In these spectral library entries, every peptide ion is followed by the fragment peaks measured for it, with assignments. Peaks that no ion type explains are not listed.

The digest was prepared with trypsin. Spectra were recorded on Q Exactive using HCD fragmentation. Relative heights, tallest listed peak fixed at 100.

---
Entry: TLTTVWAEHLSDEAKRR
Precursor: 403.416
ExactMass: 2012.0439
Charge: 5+
masses: [159.09,173.13,175.12,187.14,197.13,201.12,215.14,223.16,230.13,249.10,251.15,258.12,265.68,267.11,298.18,316.19,320.13,321.20,321.69,330.20,338.14,371.20,399.22,431.23,437.90,487.77,547.79,556.30,620.82,656.34,659.40,844.43]
heights: [100,6,42,88,6,5,49,13,11,16,13,5,18,11,25,8,6,8,6,35,15,15,33,27,6,32,5,22,12,16,8,7]
ion: ["imm. W","TV-CO internal","y1+","a2+","b2-H2O+","TV internal","b2+","HL-CO internal","WA-CO internal","EH-H2O internal","HL internal","WA internal","y4++","EH internal","b3-H2O+","b3+","AEH-H2O internal","y5-H2O++","y5-NH3++","y5++","AEH internal","y9+++","b4-H2O+","y7++","y11+++","y8++","y9-NH3++","y9++","y10++","y11++","y5+","y7-NH3+"]
Match probability: 99%

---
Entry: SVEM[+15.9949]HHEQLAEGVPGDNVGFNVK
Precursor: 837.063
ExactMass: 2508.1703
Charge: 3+
masses: [120.08,129.10,130.09,147.11,155.08,159.11,173.09,185.13,187.11,201.09,258.11,270.11,319.14,360.22,384.15,483.22,497.71,507.29,523.77,554.25,564.31,589.76,654.28,663.39,682.80,737.30,777.42,802.35,866.34,892.45,930.41,949.47,994.40,1029.50,1043.49,1046.52,1107.49,1300.59,1364.58]
heights: [8,42,8,12,7,36,9,9,17,8,28,15,9,10,17,19,63,9,34,37,43,26,9,11,28,8,18,12,15,9,10,21,16,11,8,100,11,7,7]
ion: ["imm. F","y1-H2O+","y1-NH3+","y1+","PG internal","a2+","AE-CO internal","LA internal","b2+","AE internal","EQ internal","PGD internal","GFN internal","y3+","PGDN internal","PGDNV internal","b8++","y4+","y10++","b9++","y5+","b10++","b11++","y6+","b12++","b6+","y7+","b7-CH4SO+","b7+","y8+","b8-CH4SO+","y9+","b8+","y10-NH3+","b9-CH4SO+","y10+","b9+","b12-CH4SO+","b12+"]
Match probability: 98%